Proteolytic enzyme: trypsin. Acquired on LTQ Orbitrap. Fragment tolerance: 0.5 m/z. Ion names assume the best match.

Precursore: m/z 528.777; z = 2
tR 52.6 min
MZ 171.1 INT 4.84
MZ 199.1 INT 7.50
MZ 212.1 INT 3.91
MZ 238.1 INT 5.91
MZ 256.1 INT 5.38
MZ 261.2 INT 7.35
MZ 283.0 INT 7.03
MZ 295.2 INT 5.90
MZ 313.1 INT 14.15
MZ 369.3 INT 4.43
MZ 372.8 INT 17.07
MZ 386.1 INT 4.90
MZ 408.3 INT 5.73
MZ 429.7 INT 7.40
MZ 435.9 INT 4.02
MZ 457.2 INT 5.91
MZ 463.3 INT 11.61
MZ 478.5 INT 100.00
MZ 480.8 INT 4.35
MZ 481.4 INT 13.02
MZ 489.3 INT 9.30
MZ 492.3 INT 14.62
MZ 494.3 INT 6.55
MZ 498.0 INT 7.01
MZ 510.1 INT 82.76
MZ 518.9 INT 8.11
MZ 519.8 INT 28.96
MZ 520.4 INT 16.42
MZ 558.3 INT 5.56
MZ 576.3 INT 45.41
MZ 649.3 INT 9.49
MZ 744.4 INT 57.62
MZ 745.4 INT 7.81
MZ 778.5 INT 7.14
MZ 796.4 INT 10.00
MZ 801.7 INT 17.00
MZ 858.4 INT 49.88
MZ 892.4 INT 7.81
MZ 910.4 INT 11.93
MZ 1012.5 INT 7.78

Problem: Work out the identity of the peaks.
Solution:
| m/z | ion |
|---|---|
| 261.2 | y2 +NK |
| 408.3 | y3 +F |
| 576.3 | y5 +PA |
| 744.4 | y7 +PA |
| 372.8 | y7 2+ |
| 858.4 | y9 +GG |
| 429.7 | y9 2+ |
| 478.5 | y10 2+ +P |
| 199.1 | b2 +TP |
| 256.1 | b3 +G |
| 313.1 | b4 +G |
| 481.4 | b6 +PA |
| 649.3 | b8 +PA |
| 796.4 | b9 +F |
| 910.4 | b10 +N |
| 558.3 | y5-H2O |
| 238.1 | b3-H2O |
| 295.2 | b4-H2O |
| 463.3 | b6-H2O |
| 778.5 | b9-H2O |
| 892.4 | b10-H2O |
| 171.1 | a2 |
| 519.8 | precursor-H2O 2+ |
| 745.4 | y7 M+1 |

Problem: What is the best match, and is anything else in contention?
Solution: TPGGPAPAFNK
Confidence in the match: high